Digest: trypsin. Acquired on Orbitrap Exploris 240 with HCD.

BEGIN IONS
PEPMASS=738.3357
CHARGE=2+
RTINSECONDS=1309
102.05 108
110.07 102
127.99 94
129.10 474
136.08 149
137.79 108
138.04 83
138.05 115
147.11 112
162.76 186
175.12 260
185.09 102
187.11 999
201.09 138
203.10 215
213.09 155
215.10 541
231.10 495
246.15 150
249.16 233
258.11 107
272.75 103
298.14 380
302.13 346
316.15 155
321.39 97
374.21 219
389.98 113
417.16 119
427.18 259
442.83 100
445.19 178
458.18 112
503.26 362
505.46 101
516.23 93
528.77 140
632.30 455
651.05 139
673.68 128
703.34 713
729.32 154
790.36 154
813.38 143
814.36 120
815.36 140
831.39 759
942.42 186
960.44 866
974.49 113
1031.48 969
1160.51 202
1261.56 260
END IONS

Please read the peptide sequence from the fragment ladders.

Charge 2+ and m/z 738.3357 put the neutral mass of the precursor at 1474.657 Da.

y series, reading in from the C-terminus, initial value water plus a proton (19.018):
y1 175.12: +156.10 = R
y2 246.15: +71.03 = A
y3 374.21: +128.06 = Q
y4 503.26: +129.05 = E
y5 632.30: +129.04 = E
y6 703.34: +71.04 = A
y7 831.39: +128.05 = Q
y8 960.44: +129.05 = E
y9 1031.48: +71.04 = A
y10 1160.51: +129.03 = E
y11 1261.56: +101.05 = T
Intact peptide (MH+) less the final y ion: 214.10 = possibly D + V (order not shown)

b series, reading in from the N-terminus, initial value a proton (1.007):
b2 215.10: +214.09 = possibly D + V (order not shown)
b3 316.15: +101.05 = T
b4 445.19: +129.04 = E
b5 516.23: +71.04 = A

The steps fix [214.09]TEAEQAEEQAR, where a mass stands for residues that they leave open.

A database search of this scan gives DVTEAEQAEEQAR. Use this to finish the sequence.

Gap 214.09 -> DV (214.095)
Its calculated mass is 1474.654 Da, and the precursor gives 1474.657.

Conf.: 99%
Fragment assignments: [(102.05, "Imm-E"), (175.12, "y1"), (187.11, "a2"), (201.09, "internal EA"), (203.10, "internal TE-CO"), (213.09, "internal TE-H2O"), (215.10, "b2"), (231.10, "internal TE"), (246.15, "y2"), (258.11, "internal EQ"), (298.14, "b3-H2O"), (302.13, "internal TEA"), (316.15, "b3"), (374.21, "y3"), (427.18, "b4-H2O"), (445.19, "b4"), (458.18, "internal EAEQ"), (503.26, "y4"), (516.23, "b5"), (632.30, "y5"), (703.34, "y6"), (729.32, "precursor-H2O 2+"), (813.38, "y7-H2O"), (814.36, "y7-NH3"), (831.39, "y7"), (942.42, "y8-H2O"), (960.44, "y8"), (1031.48, "y9"), (1160.51, "y10"), (1261.56, "y11")]